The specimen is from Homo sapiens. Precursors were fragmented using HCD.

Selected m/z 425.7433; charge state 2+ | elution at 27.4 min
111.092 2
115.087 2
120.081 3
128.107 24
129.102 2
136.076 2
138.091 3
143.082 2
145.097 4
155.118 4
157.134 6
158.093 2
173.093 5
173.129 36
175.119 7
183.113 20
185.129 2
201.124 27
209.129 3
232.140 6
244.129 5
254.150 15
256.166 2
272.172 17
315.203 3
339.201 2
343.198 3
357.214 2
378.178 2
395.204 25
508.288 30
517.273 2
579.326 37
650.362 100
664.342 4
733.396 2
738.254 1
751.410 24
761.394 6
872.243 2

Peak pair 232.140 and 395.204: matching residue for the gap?
The gap comes to 163.064. The residue that fits is tyrosine (Y), residue mass 163.063.

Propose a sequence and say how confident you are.
1. VTAALYGR (0.99)

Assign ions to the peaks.
175.119,y1
232.140,y2
395.204,y3
508.288,y4
579.326,y5
650.362,y6
751.410,y7
201.124,b2
343.198,b4
158.093,y1-NH3
378.178,y3-NH3
733.396,y7-H2O
183.113,b2-H2O
254.150,b3-H2O
173.129,a2
315.203,a4
115.087,int(AA-CO)
143.082,int(AA)
145.097,int(TA-CO)
157.134,int(AL-CO)
173.093,int(TA)
185.129,int(AL)
244.129,int(TAA)
256.166,int(AAL)
357.214,int(TAAL)
136.076,imm. Y

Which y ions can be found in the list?
y1, y2, y3, y4, y5, y6 and y7.

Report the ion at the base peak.
Ion: y6. m/z: 650.362. Corresponds to the last 6 residues (AALYGR), charge 1+.

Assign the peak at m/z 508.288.
The ion y4 gives the peak at m/z 508.288; it corresponds to the last 4 residues (LYGR), charge 1+.